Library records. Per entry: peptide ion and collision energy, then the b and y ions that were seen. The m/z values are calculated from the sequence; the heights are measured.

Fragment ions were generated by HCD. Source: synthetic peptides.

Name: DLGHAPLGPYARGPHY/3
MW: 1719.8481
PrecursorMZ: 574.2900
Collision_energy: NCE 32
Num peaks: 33
182.081 26 y1
229.118 13 b2
286.140 12 b3
296.148 2 b6++
319.140 11 y2
350.680 2 y6++
381.201 4 b8++
416.193 2 y3
423.199 51 b4
429.727 3 b9++
432.212 1 y7++
473.214 5 y4
480.738 31 y8++
494.236 63 b5
509.249 46 y9++
565.791 13 y10++
591.289 7 b6
614.317 100 y11++
624.828 4 b12++
629.315 6 y5
649.836 58 y12++
653.339 27 b13++
700.353 15 y6
701.865 8 b14++
704.373 8 b7
718.365 6 y13++
746.876 12 y14++
761.394 20 b8
770.394 8 b15++
960.469 16 y8
1017.490 27 y9
1130.574 8 y10
1227.627 8 y11

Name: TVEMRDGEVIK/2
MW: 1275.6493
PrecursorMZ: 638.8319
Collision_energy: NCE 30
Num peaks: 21
147.113 54 y1
201.123 17 b2
260.197 30 y2
330.166 5 b3
359.265 9 y3
459.703 12 b8++
474.253 17 y8++
509.237 5 b9++
538.774 9 y9++
545.329 9 y5
588.308 5 y10++
617.308 6 b5
660.356 4 y6
732.334 12 b6
789.356 3 b7
816.457 1 y7
918.399 71 b8
947.498 5 y8
1017.467 100 b9
1076.541 25 y9
1130.551 57 b10

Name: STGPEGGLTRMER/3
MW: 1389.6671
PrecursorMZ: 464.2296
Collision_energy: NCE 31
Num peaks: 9
175.119 10 y1
189.087 9 b2
431.732 5 y7++
435.202 1 y3
460.243 35 y8++
524.764 24 y9++
573.290 32 y10++
601.801 100 y11++
652.325 5 y12++

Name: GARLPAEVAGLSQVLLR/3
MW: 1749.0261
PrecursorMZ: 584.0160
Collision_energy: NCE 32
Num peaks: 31
129.066 1 b2
175.119 16 y1
283.674 4 b6++
285.167 2 b3
288.203 19 y2
314.711 1 y5++
348.195 17 b7++
358.227 3 y6++
397.730 29 b8++
401.287 22 y3
414.769 1 y7++
433.248 11 b9++
461.759 17 b10++
478.798 1 y9++
500.355 30 y4
518.301 6 b11++
561.817 4 b12++
566.341 12 b6
628.414 34 y5
675.380 3 b14++
695.383 100 b7
715.446 99 y6
794.452 36 b8
828.530 20 y7
865.489 19 b9
885.552 85 y8
922.510 53 b10
956.589 40 y9
1035.595 6 b11
1055.657 3 y10
1122.627 1 b12

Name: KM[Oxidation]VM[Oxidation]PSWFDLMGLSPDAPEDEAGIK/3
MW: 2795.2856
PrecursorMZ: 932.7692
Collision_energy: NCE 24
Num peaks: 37
147.113 3 y1
317.218 3 y3
375.206 2 b3
388.255 3 y4
429.714 2 y8++
465.232 2 y9++
517.298 3 y5
522.241 10 b4
571.272 51 y11++
577.754 7 b9++
614.788 22 y12++
632.325 2 y6
634.296 15 b10++
699.816 8 b11++
706.326 2 b6
728.327 30 b12++
765.361 2 y15++
784.869 22 b13++
828.385 28 b14++
858.420 26 y8
892.406 3 b7
929.457 13 y9
934.425 2 b16++
969.944 2 b17++
1039.474 2 b8
1044.484 8 y10
1141.537 100 y11
1154.501 6 b9
1228.569 39 y12
1267.585 6 b10
1334.603 2 y24++
1341.653 4 y13
1398.675 16 y14
1455.647 6 b12
1529.715 1 y15
1568.731 6 b13
1655.763 8 b14

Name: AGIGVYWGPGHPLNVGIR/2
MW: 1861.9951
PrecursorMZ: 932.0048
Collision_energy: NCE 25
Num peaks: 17
299.171 9 b4
345.224 18 y3
398.240 18 b5
561.303 18 b6
651.857 27 y12++
733.389 55 y13++
747.382 27 b7
768.473 82 y7
804.404 18 b8
811.434 45 y15++
867.976 18 y16++
1059.606 64 y10
1095.537 55 b11
1116.627 100 y11
1302.707 55 y12
1465.770 36 y13
1518.785 9 b15

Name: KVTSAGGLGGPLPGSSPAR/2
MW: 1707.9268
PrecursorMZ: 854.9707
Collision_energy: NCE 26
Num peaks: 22
175.119 7 y1
228.171 6 b2
329.218 7 b3
343.209 5 y3
430.241 6 y4
487.287 29 b5
601.330 6 b7
671.347 88 y7
714.414 58 b8
741.389 23 y17++
771.436 26 b9
828.457 21 b10
881.484 42 y9
938.505 47 y10
995.527 100 y11
1038.594 65 b12
1108.611 20 y12
1165.632 20 y13
1222.654 56 y14
1293.691 8 y15
1380.723 22 y16
1481.771 25 y17

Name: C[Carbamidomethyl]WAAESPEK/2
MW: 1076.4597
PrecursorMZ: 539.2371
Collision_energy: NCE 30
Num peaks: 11
147.113 10 y1
276.155 2 y2
347.117 26 b2
373.208 27 y3
418.154 18 b3
460.240 22 y4
489.191 2 b4
589.283 11 y5
660.320 37 y6
731.357 100 y7
917.436 11 y8

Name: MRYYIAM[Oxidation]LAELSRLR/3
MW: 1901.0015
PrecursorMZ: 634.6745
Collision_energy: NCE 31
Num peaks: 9
175.119 100 y1
288.149 17 b2
322.714 50 y5++
473.220 33 b7++
727.360 17 b5
773.463 17 y6
798.397 33 b6
807.937 50 y13++
945.432 33 b7

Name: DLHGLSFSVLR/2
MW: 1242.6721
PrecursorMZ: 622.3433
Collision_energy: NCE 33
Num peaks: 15
175.119 8 y1
288.203 2 y2
366.177 30 b3
387.271 1 y3
423.199 14 b4
474.303 4 y4
508.288 100 y9++
536.283 6 b5
564.830 6 y10++
621.372 7 y5
623.315 2 b6
708.404 29 y6
821.488 19 y7
878.509 94 y8
1015.568 8 y9